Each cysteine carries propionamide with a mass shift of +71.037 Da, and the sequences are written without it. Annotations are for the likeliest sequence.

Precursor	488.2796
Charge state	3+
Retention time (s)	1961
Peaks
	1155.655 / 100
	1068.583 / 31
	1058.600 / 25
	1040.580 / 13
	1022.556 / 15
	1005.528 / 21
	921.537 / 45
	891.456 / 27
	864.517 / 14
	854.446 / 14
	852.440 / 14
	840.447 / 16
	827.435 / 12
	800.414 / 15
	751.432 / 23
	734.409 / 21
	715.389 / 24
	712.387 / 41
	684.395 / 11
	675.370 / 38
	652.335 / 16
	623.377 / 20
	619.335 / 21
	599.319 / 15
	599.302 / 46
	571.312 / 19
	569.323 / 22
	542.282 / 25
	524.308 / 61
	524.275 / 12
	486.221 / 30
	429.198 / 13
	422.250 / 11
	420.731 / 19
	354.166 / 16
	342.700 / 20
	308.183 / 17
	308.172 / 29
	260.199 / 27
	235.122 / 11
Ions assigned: 260.199 -> y2 +LK, 524.308 -> y4 +TY, 623.377 -> y5 +V, 751.432 -> y6 +Q, 864.517 -> y7 +L, 921.537 -> y8 +G, 1058.600 -> y9 +H, 1155.655 -> y10 +P, 675.370 -> y12^2+ +GH, 308.172 -> b3 +IGH, 542.282 -> b5 +PH, 599.302 -> b6 +G, 712.387 -> b7 +L, 840.447 -> b8 +Q, 420.731 -> b8^2+, 1040.580 -> b10 +VT, 734.409 -> y6-NH3, 569.323 -> y10-H2O^2+, 524.275 -> b5-H2O, 1022.556 -> b10-H2O, 571.312 -> a6, 684.395 -> a7, 429.198 -> int. GHPH
Assignment: IGHPHGLQVTYLK (very high, 99%)
Modifications: none
Chemical formula: C68H107N19O17
Monoisotopic mass: 1461.8092 Da
Precursor mass error: +5.3 ppm
Intensity explained: 68%
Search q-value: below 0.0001
Order not shown by the fragments: G2-H3, L12-K13

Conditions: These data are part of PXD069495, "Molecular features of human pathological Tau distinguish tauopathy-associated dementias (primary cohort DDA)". The sample is from Homo sapiens. The sample: material: cerebral cortex; clinical group: chronic traumatic encephalopathy; extract: sarkosyl-insoluble fraction. The protease used was trypsin. Spectrometer: timsTOF Pro.